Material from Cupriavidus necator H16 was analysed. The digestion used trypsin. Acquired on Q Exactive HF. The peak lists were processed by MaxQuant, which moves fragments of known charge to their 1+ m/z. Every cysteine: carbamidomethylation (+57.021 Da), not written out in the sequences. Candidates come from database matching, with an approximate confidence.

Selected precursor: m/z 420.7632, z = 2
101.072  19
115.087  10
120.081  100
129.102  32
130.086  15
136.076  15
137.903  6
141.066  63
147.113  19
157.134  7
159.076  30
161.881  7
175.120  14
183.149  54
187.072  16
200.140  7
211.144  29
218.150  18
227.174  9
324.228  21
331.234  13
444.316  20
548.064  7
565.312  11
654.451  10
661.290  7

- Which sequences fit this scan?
  ADPILIAK, secure

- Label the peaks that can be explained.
  * 129.10 = y1-H2O
* 159.08 = a2
* 324.23 = internal PIL
* 444.32 = y4
* 147.11 = y1
* 218.15 = y2
* 187.07 = b2
* 130.09 = y1-NH3
* 331.23 = y3
* 654.45 = y6
* 200.14 = y2-H2O

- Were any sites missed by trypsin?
  None present.

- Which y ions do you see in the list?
  y1, y2, y3, y4 and y6.